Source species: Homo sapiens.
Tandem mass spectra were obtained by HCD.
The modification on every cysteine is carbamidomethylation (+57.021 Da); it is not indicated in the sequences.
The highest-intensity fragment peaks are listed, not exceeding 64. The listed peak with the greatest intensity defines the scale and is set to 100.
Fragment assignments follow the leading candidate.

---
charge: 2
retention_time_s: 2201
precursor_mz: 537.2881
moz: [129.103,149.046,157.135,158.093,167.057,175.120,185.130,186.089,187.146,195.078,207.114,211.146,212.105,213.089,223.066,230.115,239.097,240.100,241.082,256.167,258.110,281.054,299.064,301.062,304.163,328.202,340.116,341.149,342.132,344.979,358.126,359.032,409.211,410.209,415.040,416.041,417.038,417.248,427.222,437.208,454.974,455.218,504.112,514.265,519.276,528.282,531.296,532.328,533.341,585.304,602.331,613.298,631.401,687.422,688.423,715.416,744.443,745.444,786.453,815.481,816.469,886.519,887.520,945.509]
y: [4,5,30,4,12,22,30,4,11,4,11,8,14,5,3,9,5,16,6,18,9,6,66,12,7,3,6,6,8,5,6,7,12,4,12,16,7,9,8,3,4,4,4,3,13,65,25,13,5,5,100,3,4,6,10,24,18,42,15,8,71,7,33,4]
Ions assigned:
157.135	internal-IA-CO
158.093	y1-NH3
175.120	y1
185.130	internal-IA
186.089	internal-AN
230.115	a2
240.100	b2-H2O
241.082	b2-NH3
258.110	b2
304.163	y2
341.149	b3-H2O
342.132	b3-NH3
417.248	y3
455.218	b4-NH3
514.265	y4-NH3
528.282	parent-H2O^2+
531.296	y4
585.304	y5-NH3
602.331	y5
715.416	y6
816.469	y7
945.509	y8
Putative IDs:
#1 QETIANLER: fair
#2 QETLANLER: speculative
Measured neutral mass: 1072.562 Da